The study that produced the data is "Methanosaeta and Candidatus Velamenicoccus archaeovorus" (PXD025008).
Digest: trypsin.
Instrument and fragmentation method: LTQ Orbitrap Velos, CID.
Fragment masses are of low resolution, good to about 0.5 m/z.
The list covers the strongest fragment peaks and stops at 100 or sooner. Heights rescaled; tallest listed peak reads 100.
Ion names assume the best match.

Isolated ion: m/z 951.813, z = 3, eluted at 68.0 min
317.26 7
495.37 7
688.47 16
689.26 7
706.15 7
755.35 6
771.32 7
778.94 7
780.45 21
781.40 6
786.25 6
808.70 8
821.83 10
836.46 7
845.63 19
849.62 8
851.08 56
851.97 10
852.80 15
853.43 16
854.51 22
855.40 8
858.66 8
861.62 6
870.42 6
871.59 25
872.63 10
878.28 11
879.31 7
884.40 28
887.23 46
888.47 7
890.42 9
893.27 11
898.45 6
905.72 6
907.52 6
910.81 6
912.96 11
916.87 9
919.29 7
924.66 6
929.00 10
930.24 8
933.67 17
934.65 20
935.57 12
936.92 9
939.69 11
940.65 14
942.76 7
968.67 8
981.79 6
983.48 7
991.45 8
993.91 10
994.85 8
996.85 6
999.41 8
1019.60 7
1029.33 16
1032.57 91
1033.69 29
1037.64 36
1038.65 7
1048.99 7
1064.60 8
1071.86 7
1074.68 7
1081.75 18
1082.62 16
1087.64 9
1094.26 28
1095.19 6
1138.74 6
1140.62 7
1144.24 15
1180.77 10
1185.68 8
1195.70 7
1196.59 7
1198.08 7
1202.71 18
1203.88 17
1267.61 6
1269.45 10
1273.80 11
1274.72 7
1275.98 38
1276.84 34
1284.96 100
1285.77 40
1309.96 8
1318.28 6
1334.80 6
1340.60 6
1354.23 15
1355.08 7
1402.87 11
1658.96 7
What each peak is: 317.26: y3 | 688.47: y6 | 706.15: y12²⁺ | 858.66: y15²⁺ | 993.91: y18²⁺ | 1037.64: y19²⁺ | 1094.26: y20²⁺ | 1284.96: y24²⁺ | 780.45: b8 | 968.67: b10 | 1138.74: b12 | 1269.45: b24²⁺ | 1354.23: b26²⁺ | 1275.98: y24-H2O²⁺ | 1074.68: b21-H2O²⁺ | 940.65: a10 | 849.62: b9-H2O or y15-H2O²⁺ | 878.28: b18-H2O²⁺ or y16-H2O²⁺ | 887.23: y16²⁺ or b18²⁺ | 934.65: y17-H2O²⁺ or y8-H2O | 1064.60: y9-NH3 or b11-NH3 | 1081.75: b11 or y9 | 781.40: b8 isotope
Proposed peptide: SVVPGQVISTLGGTFTNNETYDQQGLK
Probability correct: 99%
Matched intensity: 32%
Neutral mass: 2852.417 Da